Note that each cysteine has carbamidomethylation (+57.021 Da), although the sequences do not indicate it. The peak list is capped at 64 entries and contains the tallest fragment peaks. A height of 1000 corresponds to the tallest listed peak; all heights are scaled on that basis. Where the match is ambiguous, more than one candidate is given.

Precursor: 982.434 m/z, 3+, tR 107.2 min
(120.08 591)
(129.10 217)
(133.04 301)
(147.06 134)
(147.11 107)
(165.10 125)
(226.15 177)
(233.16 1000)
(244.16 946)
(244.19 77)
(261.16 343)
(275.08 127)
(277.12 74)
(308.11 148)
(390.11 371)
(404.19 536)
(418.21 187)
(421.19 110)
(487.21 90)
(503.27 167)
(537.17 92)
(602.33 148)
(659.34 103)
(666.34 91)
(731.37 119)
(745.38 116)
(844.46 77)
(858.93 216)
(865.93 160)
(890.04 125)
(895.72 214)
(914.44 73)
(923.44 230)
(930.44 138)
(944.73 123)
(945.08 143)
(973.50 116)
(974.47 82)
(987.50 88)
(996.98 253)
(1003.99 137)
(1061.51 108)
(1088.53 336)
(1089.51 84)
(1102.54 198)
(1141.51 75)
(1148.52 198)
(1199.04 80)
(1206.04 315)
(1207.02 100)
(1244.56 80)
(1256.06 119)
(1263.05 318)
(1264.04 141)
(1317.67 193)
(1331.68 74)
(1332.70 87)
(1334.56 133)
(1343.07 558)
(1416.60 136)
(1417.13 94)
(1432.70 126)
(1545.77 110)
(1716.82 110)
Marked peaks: no assignments
Peptide candidates: no confident match

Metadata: The sample under study is from Methanococcus maripaludis. Conditions of this sample: material: Strep-Tactin affinity-purified protein complexes. Digestion was done with trypsin. Data acquired on Orbitrap Fusion Lumos.